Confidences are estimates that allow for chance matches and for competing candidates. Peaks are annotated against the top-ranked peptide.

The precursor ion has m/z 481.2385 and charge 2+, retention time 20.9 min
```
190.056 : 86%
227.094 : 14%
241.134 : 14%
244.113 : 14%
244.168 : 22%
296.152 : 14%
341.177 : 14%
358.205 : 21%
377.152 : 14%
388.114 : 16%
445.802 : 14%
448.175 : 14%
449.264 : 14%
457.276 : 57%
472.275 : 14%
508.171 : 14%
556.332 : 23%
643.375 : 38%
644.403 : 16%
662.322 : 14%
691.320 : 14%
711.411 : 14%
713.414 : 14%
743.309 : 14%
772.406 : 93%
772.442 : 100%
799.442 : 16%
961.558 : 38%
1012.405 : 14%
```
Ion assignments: 244.168 [y2] | 358.205 [y3] | 457.276 [y4] | 556.332 [y5] | 643.375 [y6] | 772.406 [y7] | 190.056 [b1] | 341.177 [y3-NH3] | 388.114 [b3-H2O]
Likeliest peptide: (ac)-M(ox)ESVVNPK (99%)
Cleavages seen: 6 of 7 | Protein's organism: Zea mays | Observed mass: 960.462 Da | Residues the ladder does not order: P7-K8

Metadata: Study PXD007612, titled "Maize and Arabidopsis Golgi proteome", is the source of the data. The study's record names Arabidopsis thaliana and Zea mays. Sucrose-gradient flotation centrifugation of membranes, optional free-flow electrophoresis fractionation, acetone precipitation, overnight trypsin digestion; nanoLC on C18 ChromXP trap and analytical columns (120 min) coupled to a TripleTOF 5600 plus. Enzyme: trypsin. The instrument in this experiment was TripleTOF 5600.